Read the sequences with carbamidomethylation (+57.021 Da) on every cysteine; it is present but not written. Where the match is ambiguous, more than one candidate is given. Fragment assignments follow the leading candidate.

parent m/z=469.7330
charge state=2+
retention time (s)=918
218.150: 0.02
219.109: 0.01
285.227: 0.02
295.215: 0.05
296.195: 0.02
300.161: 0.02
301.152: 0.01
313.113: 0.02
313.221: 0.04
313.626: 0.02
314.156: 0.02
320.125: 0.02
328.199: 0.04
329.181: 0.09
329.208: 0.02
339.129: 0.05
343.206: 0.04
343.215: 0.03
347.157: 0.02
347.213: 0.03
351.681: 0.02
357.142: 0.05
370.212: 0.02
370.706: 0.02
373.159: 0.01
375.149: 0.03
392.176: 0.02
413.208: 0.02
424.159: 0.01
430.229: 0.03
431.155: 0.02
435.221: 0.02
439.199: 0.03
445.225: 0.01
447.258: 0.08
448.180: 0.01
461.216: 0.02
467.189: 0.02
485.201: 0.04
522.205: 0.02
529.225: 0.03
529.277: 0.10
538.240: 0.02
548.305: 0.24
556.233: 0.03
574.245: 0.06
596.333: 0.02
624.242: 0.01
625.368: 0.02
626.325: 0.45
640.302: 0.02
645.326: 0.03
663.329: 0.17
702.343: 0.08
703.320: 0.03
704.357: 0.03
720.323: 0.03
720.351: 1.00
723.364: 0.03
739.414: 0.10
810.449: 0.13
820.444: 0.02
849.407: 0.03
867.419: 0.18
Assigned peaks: {"y2 +AK": 218.150, "y4 +TQ": 447.258, "y5 +T": 548.305, "y6 +D": 663.329, "y7 +G": 720.351, "y8 +F": 867.419, "y3-H2O": 328.199, "y3-NH3": 329.181, "y4-NH3": 430.229, "y7-H2O": 702.343, "y7-NH3": 703.320, "y8-H2O": 849.407, "precursor-NH3++": 461.216, "TQA internal": 301.152, "FGD internal": 320.125, "GDTT internal": 375.149}
Top candidate: AFGDTTQAK (secure, 99%)
Theoretical neutral mass: 937.4505 Da
Precursor error: +1.0 ppm
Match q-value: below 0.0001
Protein's organism: Caulobacter vibrioides
Measured neutral mass: 937.451 Da

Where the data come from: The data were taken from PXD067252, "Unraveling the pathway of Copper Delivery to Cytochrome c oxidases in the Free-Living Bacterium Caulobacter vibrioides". Sample origin: Caulobacter vibrioides NA1000. Conditions of this sample: strain: NA1000; material: whole cells. The peptides result from digestion with trypsin. The peptides were measured on timsTOF Pro.